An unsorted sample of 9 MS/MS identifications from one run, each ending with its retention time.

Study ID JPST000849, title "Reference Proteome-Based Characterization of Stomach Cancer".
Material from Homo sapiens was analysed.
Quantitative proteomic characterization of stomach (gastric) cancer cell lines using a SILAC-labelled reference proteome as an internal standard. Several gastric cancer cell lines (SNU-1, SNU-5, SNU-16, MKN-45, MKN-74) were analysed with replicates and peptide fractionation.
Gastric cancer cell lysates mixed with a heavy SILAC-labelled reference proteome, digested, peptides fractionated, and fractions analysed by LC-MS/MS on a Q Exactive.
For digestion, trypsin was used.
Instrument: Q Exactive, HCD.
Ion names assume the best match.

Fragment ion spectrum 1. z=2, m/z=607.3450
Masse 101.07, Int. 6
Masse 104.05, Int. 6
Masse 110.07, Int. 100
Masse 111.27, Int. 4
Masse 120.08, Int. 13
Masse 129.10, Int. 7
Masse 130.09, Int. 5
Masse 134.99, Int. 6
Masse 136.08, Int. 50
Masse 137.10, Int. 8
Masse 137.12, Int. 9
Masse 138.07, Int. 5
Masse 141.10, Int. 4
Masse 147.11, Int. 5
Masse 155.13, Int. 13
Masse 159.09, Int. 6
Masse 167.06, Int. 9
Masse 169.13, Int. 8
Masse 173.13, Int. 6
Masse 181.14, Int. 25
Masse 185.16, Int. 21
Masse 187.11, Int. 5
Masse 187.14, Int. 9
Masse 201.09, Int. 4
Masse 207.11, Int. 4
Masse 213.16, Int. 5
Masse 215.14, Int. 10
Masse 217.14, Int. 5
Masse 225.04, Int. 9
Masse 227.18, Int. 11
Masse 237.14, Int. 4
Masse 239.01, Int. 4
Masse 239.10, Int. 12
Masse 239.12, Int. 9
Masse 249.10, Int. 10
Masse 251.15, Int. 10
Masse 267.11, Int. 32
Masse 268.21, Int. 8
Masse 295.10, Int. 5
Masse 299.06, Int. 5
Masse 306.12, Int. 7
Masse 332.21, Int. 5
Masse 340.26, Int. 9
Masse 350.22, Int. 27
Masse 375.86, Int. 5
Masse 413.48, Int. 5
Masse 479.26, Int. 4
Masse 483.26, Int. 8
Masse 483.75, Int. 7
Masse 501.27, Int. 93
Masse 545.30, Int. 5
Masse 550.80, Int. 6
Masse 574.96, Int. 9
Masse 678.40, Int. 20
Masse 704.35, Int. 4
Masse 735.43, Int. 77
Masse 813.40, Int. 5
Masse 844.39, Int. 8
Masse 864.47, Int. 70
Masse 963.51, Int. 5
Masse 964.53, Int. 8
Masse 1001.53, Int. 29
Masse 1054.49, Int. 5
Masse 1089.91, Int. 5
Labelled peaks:
| m/z | ion |
|---|---|
| 181.14 | y1 +R[Label:13C(6)] |
| 678.40 | y5 |
| 735.43 | y6 +G |
| 864.47 | y7 +E |
| 1001.53 | y8 +H |
| 501.27 | y8 2+ |
| 550.80 | y9 2+ +V |
| 213.16 | b2 +LV |
| 350.22 | b3 +H |
| 479.26 | b4 +E |
| 332.21 | b3-H2O |
| 185.16 | a2 |
| 187.14 | internal LT-CO |
| 215.14 | internal LT |
| 237.14 | internal VH |
| 239.12 | internal HE-CO |
| 249.10 | internal HE-H2O |
| 267.11 | internal HE |
| 110.07 | H immonium |
| 159.09 | W immonium |
Proposed peptides:
1. LVHEGPLTWR[Label:13C(6)] 99%
tR = 55.1 min

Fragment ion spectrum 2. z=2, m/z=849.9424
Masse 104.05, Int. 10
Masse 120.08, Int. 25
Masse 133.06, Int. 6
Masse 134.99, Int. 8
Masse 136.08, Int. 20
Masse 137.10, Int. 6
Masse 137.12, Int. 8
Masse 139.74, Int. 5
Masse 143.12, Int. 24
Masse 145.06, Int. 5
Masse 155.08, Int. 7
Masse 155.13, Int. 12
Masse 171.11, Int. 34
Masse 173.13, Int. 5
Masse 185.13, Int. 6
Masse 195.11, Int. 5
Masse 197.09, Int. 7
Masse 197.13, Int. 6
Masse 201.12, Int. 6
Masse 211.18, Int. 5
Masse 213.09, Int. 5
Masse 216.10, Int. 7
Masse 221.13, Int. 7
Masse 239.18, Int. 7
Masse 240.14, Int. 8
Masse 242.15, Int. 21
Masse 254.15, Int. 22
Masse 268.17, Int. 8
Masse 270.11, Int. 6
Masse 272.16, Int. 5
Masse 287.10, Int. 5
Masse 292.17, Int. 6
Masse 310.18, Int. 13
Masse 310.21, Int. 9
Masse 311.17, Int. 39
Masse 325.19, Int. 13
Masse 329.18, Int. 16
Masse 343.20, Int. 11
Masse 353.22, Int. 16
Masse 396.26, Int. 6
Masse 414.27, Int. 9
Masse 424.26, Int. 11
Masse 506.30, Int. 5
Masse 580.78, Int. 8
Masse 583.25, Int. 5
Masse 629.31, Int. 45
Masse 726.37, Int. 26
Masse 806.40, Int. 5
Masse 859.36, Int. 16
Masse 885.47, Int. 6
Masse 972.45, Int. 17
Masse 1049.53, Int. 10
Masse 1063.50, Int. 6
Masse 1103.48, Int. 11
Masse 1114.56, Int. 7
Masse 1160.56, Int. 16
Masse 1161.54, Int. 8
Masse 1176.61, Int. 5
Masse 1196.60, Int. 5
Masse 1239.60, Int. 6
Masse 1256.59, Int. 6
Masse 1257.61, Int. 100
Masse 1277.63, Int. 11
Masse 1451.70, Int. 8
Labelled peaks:
| m/z | ion |
|---|---|
| 155.13 | y1 +K[Label:13C(6)15N(2)] |
| 806.40 | y6 |
| 1063.50 | y8 +EQ |
| 1160.56 | y9 +P |
| 580.78 | y9 2+ |
| 1257.61 | y10 +P |
| 629.31 | y10 2+ |
| 171.11 | b2 +AV |
| 242.15 | b3 +A |
| 329.18 | b4 +S |
| 137.12 | y1-H2O |
| 1239.60 | y10-H2O |
| 311.17 | b4-H2O |
| 424.26 | b5-H2O |
| 143.12 | a2 |
| 173.13 | internal SL-CO |
| 195.11 | internal PP |
| 201.12 | internal SL |
| 254.15 | internal ASL-H2O |
| 272.16 | internal ASL |
| 583.25 | internal PPEQM |
| 104.05 | M immonium |
| 120.08 | F immonium |
Proposed peptides:
1. AVASLPPEQMFELMK[Label:13C(6)15N(2)] 99%
tR = 92.7 min

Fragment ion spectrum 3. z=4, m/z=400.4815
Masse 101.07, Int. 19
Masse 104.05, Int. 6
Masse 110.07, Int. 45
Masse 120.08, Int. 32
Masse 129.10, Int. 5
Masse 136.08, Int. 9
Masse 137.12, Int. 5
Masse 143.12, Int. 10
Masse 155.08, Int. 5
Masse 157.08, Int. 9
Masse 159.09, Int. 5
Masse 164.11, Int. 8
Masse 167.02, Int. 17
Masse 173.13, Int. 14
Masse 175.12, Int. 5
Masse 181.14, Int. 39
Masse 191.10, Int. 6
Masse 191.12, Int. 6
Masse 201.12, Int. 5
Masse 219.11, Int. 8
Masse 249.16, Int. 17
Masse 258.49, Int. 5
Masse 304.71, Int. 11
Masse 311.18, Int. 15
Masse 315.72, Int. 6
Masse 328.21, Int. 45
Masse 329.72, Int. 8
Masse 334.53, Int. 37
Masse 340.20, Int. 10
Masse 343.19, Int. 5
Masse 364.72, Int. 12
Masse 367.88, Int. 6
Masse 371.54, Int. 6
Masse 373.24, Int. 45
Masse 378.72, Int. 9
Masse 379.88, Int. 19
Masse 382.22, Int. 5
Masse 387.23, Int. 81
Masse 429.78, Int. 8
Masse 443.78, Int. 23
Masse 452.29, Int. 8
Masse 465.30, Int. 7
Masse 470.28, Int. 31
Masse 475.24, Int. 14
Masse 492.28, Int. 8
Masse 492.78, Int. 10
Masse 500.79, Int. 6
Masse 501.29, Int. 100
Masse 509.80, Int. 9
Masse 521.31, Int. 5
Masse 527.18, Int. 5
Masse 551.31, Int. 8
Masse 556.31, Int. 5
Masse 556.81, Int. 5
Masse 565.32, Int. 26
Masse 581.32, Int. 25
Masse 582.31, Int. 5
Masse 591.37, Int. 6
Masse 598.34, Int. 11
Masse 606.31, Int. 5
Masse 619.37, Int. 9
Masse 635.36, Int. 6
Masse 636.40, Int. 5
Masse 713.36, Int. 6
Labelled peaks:
| m/z | ion |
|---|---|
| 181.14 | y1 +R[Label:13C(6)] |
| 328.21 | y2 +F |
| 470.28 | y4 +AA |
| 598.34 | y5 +Q |
| 636.40 | b5 |
| 387.23 | b6 2+ +H |
| 258.49 | b6 3+ |
| 443.78 | b7 2+ +L |
| 501.29 | b8 2+ +D |
| 334.53 | b8 3+ |
| 565.32 | b9 2+ +Q |
| 164.11 | y1-NH3 |
| 311.18 | y2-NH3 |
| 382.22 | y3-NH3 |
| 581.32 | y5-NH3 |
| 619.37 | b5-NH3 |
| 378.72 | b6-NH3 2+ |
| 492.28 | b8-H2O 2+ |
| 492.78 | b8-NH3 2+ |
| 556.31 | b9-H2O 2+ |
| 556.81 | b9-NH3 2+ |
| 191.12 | internal AF-CO |
| 219.11 | internal AF |
| 101.07 | Q immonium |
| 110.07 | H immonium |
| 120.08 | F immonium |
Proposed peptides:
1. DR[Label:13C(6)]R[Label:13C(6)]PVHLDQAAFR[Label:13C(6)] 99%
tR = 36.5 min

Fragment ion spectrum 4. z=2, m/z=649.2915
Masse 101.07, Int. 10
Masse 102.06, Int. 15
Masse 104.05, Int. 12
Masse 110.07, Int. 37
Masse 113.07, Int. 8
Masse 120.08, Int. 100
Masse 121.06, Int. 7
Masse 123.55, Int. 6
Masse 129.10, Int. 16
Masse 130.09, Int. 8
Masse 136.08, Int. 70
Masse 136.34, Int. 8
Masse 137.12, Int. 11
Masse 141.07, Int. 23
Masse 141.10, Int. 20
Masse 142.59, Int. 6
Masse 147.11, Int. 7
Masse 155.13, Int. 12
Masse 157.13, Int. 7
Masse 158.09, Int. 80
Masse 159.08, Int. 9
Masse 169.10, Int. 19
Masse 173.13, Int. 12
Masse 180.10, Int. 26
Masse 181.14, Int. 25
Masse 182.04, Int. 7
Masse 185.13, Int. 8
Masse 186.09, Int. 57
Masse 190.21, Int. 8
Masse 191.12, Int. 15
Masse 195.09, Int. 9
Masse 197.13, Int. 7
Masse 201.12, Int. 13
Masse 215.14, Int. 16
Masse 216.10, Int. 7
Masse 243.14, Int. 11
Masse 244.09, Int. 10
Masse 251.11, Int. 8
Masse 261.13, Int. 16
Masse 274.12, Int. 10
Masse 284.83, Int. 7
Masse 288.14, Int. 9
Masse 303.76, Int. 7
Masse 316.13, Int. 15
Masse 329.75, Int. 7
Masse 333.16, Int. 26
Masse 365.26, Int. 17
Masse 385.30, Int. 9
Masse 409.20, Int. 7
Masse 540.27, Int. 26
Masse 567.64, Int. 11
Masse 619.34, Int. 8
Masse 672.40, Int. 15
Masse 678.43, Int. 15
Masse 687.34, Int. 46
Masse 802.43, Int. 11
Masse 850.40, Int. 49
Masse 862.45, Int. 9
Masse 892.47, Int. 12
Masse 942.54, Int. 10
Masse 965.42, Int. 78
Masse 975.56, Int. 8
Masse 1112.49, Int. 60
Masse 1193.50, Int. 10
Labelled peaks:
| m/z | ion |
|---|---|
| 181.14 | y1 +R[Label:13C(6)] |
| 540.27 | y4 +NNM |
| 687.34 | y5 +F |
| 850.40 | y6 +Y |
| 965.42 | y7 +D |
| 1112.49 | y8 +F |
| 186.09 | b2 +NA |
| 333.16 | b3 +F |
| 409.20 | y3-NH3 |
| 316.13 | b3-NH3 |
| 158.09 | a2 |
| 104.05 | M immonium |
| 120.08 | F immonium |
| 136.08 | Y immonium |
Proposed peptides:
1. NAFDYFNNMR[Label:13C(6)] 99%
tR = 82.0 min

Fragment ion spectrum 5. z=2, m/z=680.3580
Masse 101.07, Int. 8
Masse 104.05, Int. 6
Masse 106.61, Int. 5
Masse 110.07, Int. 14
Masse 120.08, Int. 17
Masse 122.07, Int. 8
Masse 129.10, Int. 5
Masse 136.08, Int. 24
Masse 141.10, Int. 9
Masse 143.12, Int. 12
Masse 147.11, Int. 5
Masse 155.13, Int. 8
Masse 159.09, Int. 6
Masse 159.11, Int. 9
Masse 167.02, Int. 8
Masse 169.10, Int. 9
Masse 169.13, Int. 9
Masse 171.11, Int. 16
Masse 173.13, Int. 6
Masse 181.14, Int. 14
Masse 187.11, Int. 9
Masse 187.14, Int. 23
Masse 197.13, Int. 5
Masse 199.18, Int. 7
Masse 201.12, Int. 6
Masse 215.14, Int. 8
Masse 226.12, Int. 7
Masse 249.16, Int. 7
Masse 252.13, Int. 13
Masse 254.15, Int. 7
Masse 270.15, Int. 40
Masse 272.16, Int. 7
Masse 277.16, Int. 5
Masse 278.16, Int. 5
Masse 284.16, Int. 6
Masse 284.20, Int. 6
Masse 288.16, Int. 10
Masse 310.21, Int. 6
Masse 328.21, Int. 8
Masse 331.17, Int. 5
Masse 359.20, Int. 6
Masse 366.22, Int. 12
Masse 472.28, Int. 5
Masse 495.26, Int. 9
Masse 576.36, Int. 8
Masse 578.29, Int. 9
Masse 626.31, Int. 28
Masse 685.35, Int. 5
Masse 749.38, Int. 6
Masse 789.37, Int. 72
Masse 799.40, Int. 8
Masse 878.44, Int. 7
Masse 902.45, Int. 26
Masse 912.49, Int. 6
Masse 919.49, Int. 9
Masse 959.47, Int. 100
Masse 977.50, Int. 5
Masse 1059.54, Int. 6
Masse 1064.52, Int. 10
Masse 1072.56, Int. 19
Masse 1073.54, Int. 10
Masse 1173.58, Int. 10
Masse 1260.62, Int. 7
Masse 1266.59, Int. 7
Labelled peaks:
| m/z | ion |
|---|---|
| 181.14 | y1 +R[Label:13C(6)] |
| 366.22 | y3 +AN |
| 495.26 | y4 +E |
| 626.31 | y5 +M |
| 789.37 | y6 +Y |
| 902.45 | y7 +L |
| 959.47 | y8 +G |
| 1072.56 | y9 +L |
| 187.11 | b2 +VS |
| 288.16 | b3 +T |
| 278.16 | y2-NH3 |
| 169.10 | b2-H2O |
| 270.15 | b3-H2O |
| 159.11 | a2 |
| 143.12 | internal LG-CO |
| 171.11 | internal LG |
| 187.14 | internal TL-CO |
| 197.13 | internal TL-H2O |
| 215.14 | internal TL |
| 249.16 | internal LY-CO |
| 254.15 | internal TLG-H2O |
| 272.16 | internal TLG |
| 277.16 | internal LY |
| 284.20 | internal LGL |
| 359.20 | internal STLG |
| 104.05 | M immonium |
| 136.08 | Y immonium |
Proposed peptides:
1. VSTLGLYMEANR[Label:13C(6)] 99%
tR = 69.6 min

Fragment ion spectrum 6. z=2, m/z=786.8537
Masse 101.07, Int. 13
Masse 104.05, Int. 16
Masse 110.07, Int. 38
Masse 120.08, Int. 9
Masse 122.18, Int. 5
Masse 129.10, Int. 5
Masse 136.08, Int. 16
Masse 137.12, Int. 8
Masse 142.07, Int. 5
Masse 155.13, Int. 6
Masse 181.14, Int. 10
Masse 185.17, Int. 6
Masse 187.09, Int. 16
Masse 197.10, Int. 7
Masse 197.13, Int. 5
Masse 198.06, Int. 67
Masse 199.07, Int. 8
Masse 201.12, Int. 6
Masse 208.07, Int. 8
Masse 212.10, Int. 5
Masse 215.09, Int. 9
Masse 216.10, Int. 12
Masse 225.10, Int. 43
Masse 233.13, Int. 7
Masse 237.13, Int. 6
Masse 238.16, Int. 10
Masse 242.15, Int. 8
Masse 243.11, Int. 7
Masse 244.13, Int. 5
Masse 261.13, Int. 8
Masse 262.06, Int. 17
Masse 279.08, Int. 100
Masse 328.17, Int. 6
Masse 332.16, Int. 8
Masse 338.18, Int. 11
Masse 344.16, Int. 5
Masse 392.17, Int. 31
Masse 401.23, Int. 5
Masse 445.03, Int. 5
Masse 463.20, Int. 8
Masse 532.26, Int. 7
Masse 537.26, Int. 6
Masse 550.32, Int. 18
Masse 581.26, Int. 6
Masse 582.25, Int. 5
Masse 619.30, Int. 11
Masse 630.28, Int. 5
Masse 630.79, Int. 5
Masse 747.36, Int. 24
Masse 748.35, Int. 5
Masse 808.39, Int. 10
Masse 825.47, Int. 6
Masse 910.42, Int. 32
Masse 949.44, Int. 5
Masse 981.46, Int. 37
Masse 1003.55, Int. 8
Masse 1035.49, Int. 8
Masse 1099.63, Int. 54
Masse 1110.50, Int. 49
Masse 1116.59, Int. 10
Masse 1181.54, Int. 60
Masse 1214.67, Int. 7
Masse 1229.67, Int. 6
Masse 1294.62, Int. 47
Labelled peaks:
| m/z | ion |
|---|---|
| 181.14 | y1 +R[Label:13C(6)] |
| 238.16 | y2 +G |
| 401.23 | y3 +Y |
| 619.30 | y5 +SM |
| 747.36 | y6 +Q |
| 910.42 | y7 +Y |
| 981.46 | y8 +A |
| 1110.50 | y9 +E |
| 1181.54 | y10 +A |
| 1294.62 | y11 +I |
| 279.08 | b2 +MM[Oxidation] |
| 392.17 | b3 +I |
| 463.20 | b4 +A |
| 215.09 | b2-CH4SO |
| 328.17 | b3-CH4SO |
| 216.10 | internal QS |
| 233.13 | internal M[Oxidation]I-CO |
| 261.13 | internal M[Oxidation]I |
| 332.16 | internal M[Oxidation]IA |
| 101.07 | Q immonium |
| 104.05 | M immonium |
| 136.08 | Y immonium |
Proposed peptides:
1. MM[Oxidation]IAEAYQSMYGR[Label:13C(6)] 85%
2. M[Oxidation]MIAEAYQSMYGR[Label:13C(6)] 10%
Same sequence; the site is what is uncertain.
tR = 71.6 min

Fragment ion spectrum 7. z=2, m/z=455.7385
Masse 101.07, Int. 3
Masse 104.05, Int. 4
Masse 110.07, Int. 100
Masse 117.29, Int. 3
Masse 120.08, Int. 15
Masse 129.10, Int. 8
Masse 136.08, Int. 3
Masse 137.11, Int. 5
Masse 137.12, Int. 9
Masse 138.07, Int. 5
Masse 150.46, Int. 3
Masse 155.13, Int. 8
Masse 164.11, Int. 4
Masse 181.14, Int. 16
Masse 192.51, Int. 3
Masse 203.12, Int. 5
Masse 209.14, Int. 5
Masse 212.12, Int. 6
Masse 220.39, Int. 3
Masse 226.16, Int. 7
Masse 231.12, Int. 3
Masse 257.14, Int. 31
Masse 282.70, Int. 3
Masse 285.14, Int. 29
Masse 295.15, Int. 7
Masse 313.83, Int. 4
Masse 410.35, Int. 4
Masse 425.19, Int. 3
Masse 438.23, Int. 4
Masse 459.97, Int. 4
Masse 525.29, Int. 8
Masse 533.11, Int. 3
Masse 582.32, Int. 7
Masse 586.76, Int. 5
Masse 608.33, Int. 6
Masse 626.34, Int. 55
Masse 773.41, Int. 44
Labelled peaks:
| m/z | ion |
|---|---|
| 181.14 | y1 +R[Label:13C(6)] |
| 525.29 | y5 |
| 626.34 | y6 +T |
| 773.41 | y7 +F |
| 285.14 | b2 +HF |
| 164.11 | y1-NH3 |
| 295.15 | y2-NH3 |
| 608.33 | y6-H2O |
| 257.14 | a2 |
| 203.12 | internal VM-CO |
| 231.12 | internal VM |
| 104.05 | M immonium |
| 110.07 | H immonium |
| 120.08 | F immonium |
Proposed peptides:
1. HFTGGVMR[Label:13C(6)] 99%
tR = 17.4 min

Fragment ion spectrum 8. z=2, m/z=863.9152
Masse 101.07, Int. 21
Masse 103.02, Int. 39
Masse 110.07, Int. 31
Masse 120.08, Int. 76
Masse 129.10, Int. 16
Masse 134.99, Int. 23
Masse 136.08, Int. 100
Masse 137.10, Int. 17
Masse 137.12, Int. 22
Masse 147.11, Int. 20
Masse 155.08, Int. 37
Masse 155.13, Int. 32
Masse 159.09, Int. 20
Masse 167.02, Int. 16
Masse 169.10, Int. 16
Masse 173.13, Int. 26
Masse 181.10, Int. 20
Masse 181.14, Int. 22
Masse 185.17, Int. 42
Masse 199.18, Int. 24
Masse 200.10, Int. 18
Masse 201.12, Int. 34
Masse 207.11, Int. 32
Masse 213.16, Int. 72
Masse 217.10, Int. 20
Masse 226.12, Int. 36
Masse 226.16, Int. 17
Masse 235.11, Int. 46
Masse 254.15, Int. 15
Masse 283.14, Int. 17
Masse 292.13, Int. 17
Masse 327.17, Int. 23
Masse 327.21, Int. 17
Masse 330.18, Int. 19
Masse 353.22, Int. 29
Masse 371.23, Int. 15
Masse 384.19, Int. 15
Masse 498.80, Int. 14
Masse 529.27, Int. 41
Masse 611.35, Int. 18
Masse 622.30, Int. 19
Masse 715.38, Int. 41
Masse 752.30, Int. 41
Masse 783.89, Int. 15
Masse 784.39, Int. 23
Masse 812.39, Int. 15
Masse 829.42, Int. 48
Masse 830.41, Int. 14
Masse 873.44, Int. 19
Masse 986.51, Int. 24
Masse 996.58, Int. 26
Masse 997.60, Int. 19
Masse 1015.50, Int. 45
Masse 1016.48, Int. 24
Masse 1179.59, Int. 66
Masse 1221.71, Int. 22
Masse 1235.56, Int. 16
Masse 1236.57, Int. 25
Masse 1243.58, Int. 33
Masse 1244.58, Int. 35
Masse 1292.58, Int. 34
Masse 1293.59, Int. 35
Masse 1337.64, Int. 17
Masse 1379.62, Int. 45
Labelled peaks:
| m/z | ion |
|---|---|
| 155.13 | y1 +K[Label:13C(6)15N(2)] |
| 226.16 | y2 +A |
| 327.21 | y3 +T |
| 529.27 | y5 +SD |
| 715.38 | y7 +SV |
| 829.42 | y8 +N |
| 1015.50 | y9 +W |
| 1235.56 | y11 +GY |
| 1292.58 | y12 +G |
| 1379.62 | y13 +S |
| 235.11 | b2 +FS |
| 137.12 | y1-H2O |
| 812.39 | y8-NH3 |
| 217.10 | b2-H2O |
| 330.18 | b3-H2O |
| 207.11 | a2 |
| 120.08 | F immonium |
| 136.08 | Y immonium |
| 159.09 | W immonium |
| 1236.57 | y11 iso1 |
| 1293.59 | y12 iso1 |
Proposed peptides:
1. FSLSGGYWNSVSDTAK[Label:13C(6)15N(2)] 99%
tR = 85.8 min

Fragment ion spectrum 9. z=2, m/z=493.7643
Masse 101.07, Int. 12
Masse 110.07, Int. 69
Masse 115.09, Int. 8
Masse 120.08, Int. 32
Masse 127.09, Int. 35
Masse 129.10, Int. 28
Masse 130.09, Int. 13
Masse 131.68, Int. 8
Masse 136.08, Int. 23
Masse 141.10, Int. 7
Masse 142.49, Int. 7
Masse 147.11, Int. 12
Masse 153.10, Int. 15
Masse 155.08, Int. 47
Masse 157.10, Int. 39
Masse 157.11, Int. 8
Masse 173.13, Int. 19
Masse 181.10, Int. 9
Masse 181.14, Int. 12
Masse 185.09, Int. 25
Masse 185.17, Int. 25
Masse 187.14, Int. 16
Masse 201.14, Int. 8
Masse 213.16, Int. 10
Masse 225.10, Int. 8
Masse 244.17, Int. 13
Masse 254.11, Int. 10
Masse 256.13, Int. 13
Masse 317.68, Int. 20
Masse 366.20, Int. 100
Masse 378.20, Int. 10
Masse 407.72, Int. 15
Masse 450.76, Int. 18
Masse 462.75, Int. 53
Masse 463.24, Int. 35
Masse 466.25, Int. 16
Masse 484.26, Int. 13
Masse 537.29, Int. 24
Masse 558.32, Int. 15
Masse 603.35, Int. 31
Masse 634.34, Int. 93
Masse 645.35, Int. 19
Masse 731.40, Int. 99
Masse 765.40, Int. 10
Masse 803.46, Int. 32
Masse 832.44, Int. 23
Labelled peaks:
| m/z | ion |
|---|---|
| 181.14 | y1 +R[Label:13C(6)] |
| 466.25 | y4 +MGP |
| 537.29 | y5 +A |
| 634.34 | y6 +P |
| 317.68 | y6 2+ |
| 731.40 | y7 +P |
| 366.20 | y7 2+ |
| 832.44 | y8 +T |
| 155.08 | b2 +GP |
| 256.13 | b3 +T |
| 407.72 | y8-H2O 2+ |
| 127.09 | a2 |
Proposed peptides:
1. GPTPPAMGPR[Label:13C(6)] 99%
tR = 25.8 min